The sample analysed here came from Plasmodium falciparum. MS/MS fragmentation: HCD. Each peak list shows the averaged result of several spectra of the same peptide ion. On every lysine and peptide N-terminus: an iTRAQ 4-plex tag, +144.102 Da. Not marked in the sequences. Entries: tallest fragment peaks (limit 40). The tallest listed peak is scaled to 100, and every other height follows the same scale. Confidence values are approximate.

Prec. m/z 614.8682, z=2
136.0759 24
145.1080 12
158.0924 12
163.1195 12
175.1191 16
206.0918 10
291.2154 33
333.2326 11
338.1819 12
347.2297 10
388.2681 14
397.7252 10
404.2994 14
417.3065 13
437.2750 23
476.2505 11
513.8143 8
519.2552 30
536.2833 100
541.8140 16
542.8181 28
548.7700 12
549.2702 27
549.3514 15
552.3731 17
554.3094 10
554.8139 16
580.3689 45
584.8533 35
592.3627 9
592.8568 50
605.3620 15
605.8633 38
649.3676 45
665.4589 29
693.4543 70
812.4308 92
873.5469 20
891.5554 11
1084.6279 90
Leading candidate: KYLPTYR (prob. 98%)
Modifications: only the fixed ones
Calculated mass: 1227.7219 Da
Share of listed intensity explained: 57%
Bonds covered: 5 of 6
Residues whose order the peaks leave open: P4-T5
Ions assigned: 175.12 y1; 338.18 y2; 536.28 y4; 649.37 y5; 812.43 y6; 417.31 b1; 580.37 b2; 693.45 b3; 891.56 b5; 158.09 y1-NH3; 519.26 y4-NH3; 873.55 b5-H2O; 437.28 b5-H2O++; 552.37 a2; 665.46 a3; 605.86 prec-H2O++; 136.08 Y immonium; 145.11 tag ion